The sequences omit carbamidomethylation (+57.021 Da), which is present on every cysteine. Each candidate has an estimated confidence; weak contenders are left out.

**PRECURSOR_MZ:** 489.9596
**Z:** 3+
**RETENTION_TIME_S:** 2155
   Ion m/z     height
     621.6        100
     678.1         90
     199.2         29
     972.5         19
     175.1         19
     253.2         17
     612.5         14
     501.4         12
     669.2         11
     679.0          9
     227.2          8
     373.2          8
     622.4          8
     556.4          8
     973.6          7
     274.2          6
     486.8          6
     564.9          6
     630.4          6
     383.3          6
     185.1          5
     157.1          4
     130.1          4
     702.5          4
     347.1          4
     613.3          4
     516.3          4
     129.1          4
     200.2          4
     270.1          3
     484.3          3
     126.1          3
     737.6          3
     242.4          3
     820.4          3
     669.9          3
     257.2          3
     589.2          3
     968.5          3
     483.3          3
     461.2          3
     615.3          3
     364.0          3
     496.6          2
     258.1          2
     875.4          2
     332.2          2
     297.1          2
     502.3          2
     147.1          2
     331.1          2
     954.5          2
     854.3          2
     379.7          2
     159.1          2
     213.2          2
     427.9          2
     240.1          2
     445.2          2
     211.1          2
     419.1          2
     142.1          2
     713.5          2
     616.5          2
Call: ILLRPSGTEQVVR (confidence 0.99)
From protein: Phosphoglucosamine mutase (glmM, A0QSQ1) | Precursor neutral mass: 1466.857 Da
Fragment matches: y1 = 175.1; y2 = 274.2; y3 = 373.2; y4 = 501.4; y5 = 630.4; y9 = 972.5; y9++ = 486.8; y10++ = 564.9; y11++ = 621.6; y12++ = 678.1; b2 = 227.2; b7 = 737.6; y1-H2O = 157.1; y2-NH3 = 257.2; y4-H2O = 483.3; y6-H2O = 713.5; y9-H2O = 954.5; y11-H2O++ = 612.5; y12-H2O++ = 669.2; a2 = 199.2; y4 isotope = 502.3; y9 isotope = 973.6

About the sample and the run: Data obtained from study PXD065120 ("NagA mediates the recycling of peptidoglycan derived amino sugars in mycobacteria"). In terms of species, the sample is from Mycolicibacterium smegmatis. Experimental condition: material: whole cells; medium: Middlebrook 7H9; time: mid-exponential phase (OD600 0.8); genotype: nagA deletion mutant. Peptides were generated by digestion with trypsin. Recorded on Orbitrap Fusion. The fragment scans are low resolution (about ±0.5 m/z).